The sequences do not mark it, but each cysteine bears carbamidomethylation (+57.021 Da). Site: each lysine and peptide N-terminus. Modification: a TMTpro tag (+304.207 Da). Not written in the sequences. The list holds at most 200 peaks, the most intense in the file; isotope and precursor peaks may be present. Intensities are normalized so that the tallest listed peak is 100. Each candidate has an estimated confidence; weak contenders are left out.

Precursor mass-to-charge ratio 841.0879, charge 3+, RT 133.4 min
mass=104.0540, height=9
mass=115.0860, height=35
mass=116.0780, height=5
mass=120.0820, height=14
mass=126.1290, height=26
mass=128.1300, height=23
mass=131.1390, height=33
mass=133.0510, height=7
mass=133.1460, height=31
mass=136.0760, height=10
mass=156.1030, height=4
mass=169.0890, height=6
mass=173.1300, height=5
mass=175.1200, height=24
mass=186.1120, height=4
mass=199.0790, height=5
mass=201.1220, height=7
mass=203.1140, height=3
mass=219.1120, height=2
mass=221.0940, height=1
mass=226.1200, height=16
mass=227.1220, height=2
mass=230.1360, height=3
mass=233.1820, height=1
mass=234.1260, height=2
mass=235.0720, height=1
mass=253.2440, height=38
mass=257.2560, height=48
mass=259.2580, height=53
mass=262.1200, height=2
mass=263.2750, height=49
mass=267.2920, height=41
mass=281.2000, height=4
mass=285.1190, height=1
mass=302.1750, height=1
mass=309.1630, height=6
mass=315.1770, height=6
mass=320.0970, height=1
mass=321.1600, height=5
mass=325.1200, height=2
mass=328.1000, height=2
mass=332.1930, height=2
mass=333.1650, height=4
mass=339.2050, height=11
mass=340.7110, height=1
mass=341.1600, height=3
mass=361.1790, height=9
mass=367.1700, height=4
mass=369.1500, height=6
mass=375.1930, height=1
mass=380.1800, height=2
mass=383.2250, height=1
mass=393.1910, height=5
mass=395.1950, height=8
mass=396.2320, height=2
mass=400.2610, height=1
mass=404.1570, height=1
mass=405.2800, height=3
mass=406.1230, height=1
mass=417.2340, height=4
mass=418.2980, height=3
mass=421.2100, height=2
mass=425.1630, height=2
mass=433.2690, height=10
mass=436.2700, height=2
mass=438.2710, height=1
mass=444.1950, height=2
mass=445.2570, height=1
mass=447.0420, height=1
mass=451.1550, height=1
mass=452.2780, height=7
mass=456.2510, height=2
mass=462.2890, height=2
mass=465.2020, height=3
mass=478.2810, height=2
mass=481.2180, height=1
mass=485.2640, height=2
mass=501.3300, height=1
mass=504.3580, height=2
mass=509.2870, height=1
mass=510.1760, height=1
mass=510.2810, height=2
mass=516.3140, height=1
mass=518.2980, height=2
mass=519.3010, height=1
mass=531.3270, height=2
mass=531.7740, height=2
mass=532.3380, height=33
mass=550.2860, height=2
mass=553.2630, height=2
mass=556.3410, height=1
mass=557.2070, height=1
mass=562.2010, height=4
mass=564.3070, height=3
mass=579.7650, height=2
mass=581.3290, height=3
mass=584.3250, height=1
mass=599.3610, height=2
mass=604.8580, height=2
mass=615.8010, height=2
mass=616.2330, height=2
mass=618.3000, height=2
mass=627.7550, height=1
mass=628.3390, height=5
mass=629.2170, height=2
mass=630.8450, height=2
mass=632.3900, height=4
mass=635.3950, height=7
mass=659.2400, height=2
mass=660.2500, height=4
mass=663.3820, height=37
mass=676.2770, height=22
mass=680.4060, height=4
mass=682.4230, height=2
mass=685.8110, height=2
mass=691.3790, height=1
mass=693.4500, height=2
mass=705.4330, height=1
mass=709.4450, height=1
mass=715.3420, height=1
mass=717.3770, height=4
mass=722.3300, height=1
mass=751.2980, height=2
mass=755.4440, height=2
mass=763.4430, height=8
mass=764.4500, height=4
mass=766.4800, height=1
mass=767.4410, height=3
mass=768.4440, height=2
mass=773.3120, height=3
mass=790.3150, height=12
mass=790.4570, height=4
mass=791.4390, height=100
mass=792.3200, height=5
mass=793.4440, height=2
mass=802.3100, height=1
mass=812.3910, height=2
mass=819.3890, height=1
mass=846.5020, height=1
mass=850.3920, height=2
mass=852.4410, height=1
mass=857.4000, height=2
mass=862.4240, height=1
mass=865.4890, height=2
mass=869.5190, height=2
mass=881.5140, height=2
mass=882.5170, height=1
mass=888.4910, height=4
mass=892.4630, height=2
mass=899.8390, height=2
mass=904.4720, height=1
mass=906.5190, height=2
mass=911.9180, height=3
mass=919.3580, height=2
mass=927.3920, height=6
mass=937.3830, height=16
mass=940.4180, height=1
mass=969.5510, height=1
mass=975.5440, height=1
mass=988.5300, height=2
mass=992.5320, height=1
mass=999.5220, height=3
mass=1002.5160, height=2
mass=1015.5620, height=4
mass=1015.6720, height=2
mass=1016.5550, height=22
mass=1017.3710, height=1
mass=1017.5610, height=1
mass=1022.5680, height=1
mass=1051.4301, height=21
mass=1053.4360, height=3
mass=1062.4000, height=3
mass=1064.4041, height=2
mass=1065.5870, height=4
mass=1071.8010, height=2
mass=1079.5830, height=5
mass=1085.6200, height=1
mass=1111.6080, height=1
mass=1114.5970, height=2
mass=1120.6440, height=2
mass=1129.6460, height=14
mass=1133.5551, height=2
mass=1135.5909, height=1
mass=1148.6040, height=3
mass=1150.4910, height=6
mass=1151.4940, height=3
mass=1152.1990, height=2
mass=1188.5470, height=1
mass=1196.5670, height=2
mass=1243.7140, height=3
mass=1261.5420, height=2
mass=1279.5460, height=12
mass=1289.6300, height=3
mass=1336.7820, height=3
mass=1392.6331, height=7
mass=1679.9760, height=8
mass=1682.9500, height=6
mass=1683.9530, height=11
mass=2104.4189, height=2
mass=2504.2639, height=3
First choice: QVMQPQILEVNFNPDCER (prob. 99%)
PTMs: only the fixed ones | Chemical formula: C102[13C]7H174N28[15N]2O34S2 | Monoisotopic mass: 2520.2426 Da | Mass error: -0.3 ppm | Bond coverage: 14 of 17 | Protein: Tubulin tyrosine ligase-like family, member 12 (Ttll12, G3HXU0) | Position in protein: 608-625 | Taxon: Cricetulus griseus | Order not fixed by the main ion series: P14-E17
Identified fragments:
175.1200  y1
676.2770  y5
790.3150  y6
937.3830  y7
1051.4301  y8
1150.4910  y9
1279.5460  y10
1392.6331  y11
433.2690  b1
532.3380  b2
663.3820  b3
791.4390  b4
888.4910  b5
1016.5550  b6
1129.6460  b7
562.2010  y4-NH3
659.2400  y5-NH3
919.3580  y7-H2O
1261.5420  y10-H2O
857.4000  y14-NH3(2+)
999.5220  b6-NH3
1111.6080  b7-H2O
405.2800  a1
635.3950  a3
763.4430  a4
226.1200  int(QP)
234.1260  int(NF-CO)
262.1200  int(NF)
339.2050  int(PQI)
581.3290  int(PQILE)
104.0540  immonium M
120.0820  immonium F
126.1290  tag reporter
128.1300  tag reporter
131.1390  tag reporter
133.1460  tag reporter
227.1220  int(QP) 13C
764.4500  a4 13C
1017.5610  b6 13C
1151.4940  y9 13C

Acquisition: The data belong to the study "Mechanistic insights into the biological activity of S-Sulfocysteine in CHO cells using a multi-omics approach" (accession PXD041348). The sample was obtained from Cricetulus griseus. The sample: run type: fraction series; strain: CHO-K1 GS; material: cells; extract: tryptic peptides, high pH reversed-phase fraction; fraction: fraction 2. Enzymatic digestion was performed using trypsin. MS/MS acquired on timsTOF Pro.